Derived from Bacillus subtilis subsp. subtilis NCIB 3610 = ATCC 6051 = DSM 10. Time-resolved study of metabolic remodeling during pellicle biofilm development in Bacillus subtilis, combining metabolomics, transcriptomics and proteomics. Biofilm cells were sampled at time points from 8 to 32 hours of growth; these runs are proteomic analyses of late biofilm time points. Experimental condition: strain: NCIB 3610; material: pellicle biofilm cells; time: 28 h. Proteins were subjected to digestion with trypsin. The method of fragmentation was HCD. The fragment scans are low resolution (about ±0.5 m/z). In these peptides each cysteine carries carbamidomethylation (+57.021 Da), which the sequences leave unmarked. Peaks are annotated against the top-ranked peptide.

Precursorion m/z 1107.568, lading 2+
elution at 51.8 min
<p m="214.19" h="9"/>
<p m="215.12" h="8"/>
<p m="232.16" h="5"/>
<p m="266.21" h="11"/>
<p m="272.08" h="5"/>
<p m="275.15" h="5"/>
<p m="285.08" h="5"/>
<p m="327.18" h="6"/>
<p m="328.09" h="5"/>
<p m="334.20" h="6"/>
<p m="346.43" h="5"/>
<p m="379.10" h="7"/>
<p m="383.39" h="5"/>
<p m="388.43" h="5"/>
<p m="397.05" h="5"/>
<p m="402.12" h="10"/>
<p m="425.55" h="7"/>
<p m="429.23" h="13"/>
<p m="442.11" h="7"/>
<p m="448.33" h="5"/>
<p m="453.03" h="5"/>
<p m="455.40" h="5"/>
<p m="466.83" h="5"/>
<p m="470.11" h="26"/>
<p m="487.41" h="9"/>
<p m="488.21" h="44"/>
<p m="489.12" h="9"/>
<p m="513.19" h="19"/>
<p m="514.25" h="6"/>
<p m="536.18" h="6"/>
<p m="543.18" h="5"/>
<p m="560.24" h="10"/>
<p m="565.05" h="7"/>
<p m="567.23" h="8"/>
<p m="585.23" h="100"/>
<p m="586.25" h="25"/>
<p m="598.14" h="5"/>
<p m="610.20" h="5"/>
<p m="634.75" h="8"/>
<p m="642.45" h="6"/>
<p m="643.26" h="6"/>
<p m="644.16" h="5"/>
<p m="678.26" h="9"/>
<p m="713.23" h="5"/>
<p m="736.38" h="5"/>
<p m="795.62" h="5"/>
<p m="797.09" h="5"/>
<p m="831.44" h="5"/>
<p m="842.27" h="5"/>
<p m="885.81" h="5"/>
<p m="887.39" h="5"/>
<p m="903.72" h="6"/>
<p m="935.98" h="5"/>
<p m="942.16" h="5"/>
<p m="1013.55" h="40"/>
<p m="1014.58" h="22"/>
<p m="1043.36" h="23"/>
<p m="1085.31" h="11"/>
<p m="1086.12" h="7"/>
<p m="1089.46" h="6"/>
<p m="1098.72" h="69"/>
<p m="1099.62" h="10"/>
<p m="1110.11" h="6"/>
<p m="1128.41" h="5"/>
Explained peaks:
y2+	232.16
y4+	402.12
y6+	678.26
y9+	1013.55
y10+	1128.41
y19++	1043.36
b4+	470.11
b5+	585.23
b8+	842.27
y3-H2O+	327.18
b5-H2O+	567.23
a4+	442.11
a7+	713.23
precursor-H2O++	1098.72
b5+ iso1	586.25
y9+ iso1	1014.58
Peptide call: EAIRN(+0.98)GVTMLDTAYIYGIGR
Conf.: 0.98
Modified residues: deamidation on N5 | Elemental formula: C97H156N26O31S | Intensity explained: 51% | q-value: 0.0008 | Measured neutral mass: 2213.121 Da | Residues the ladder does not order: A2-R4, G6-T8, M9-L10, T12-Y14, I15-Y16, G17-I18, G19-R20